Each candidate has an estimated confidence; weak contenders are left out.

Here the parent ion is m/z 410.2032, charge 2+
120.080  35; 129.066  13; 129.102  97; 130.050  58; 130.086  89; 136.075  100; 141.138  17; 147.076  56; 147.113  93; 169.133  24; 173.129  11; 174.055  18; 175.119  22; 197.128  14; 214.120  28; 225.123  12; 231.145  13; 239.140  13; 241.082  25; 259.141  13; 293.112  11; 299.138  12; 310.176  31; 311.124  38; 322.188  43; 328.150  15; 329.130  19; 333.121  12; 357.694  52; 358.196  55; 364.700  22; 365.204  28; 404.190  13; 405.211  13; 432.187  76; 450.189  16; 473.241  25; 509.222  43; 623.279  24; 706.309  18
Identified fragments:
* 175.119 = y1
* 322.188 = y2
* 623.279 = y5
* 706.309 = y6
* 197.128 = b2
* 169.133 = a2
* 120.080 = F immonium
Top hit: LT[Dehydrated]ADDFR [tentative, 40%]
Neutral mass: 818.392 Da

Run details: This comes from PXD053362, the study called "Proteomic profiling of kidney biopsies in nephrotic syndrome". organism=Homo sapiens. Recorded for this sample: material: laser-microdissected kidney biopsy tissue (FFPE); clinical group: idiopathic nephrotic syndrome. Peptides were produced with trypsin as the protease. MS/MS on Orbitrap Exploris 480, fragmentation by HCD.